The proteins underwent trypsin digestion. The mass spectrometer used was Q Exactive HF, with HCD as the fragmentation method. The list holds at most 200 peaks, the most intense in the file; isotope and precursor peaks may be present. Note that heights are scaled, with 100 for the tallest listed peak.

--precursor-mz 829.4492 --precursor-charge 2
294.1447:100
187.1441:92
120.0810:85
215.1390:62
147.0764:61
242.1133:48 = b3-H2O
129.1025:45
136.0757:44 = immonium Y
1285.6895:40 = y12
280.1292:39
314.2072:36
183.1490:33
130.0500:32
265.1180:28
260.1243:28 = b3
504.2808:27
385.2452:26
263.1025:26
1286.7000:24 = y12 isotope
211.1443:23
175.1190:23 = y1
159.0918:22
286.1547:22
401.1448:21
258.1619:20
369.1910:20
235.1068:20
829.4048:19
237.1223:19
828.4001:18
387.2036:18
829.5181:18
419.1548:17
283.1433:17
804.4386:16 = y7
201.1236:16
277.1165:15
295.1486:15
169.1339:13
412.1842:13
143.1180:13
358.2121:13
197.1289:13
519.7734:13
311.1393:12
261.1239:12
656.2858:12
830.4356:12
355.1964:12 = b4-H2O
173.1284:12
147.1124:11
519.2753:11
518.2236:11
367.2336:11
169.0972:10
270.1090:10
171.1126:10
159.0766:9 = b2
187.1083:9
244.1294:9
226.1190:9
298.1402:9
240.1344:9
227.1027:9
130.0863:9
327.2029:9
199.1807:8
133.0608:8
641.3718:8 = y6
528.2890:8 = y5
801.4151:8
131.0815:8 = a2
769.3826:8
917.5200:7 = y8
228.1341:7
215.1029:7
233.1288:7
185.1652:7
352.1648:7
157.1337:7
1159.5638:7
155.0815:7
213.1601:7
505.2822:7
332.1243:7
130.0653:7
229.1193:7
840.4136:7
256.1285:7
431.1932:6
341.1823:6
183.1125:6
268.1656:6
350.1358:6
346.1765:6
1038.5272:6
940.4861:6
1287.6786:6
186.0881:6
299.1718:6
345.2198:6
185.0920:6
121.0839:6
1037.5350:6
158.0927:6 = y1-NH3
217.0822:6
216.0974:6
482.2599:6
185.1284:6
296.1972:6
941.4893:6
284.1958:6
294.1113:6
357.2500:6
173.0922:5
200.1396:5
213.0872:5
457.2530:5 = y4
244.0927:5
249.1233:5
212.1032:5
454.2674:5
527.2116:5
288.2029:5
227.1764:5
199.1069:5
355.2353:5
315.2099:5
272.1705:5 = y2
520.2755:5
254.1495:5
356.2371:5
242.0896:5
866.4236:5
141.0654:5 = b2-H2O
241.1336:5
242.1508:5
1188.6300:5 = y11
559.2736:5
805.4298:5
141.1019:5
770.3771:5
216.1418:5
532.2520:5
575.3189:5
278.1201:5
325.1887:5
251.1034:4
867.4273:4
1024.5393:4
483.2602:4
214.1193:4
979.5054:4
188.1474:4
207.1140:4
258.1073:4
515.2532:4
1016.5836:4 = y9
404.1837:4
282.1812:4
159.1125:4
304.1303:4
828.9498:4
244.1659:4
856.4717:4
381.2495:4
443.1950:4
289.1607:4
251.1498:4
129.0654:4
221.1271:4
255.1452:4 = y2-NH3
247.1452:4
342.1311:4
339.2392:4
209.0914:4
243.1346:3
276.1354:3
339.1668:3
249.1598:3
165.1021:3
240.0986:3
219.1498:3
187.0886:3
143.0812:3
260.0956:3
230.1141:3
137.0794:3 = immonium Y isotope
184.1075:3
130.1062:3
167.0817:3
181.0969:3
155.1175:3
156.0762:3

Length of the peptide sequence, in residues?
16 residues long.

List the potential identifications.
* SATIPGDVLYIAGQPR - 99%

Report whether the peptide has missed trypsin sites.
There are none.

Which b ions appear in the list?
b2 and b3.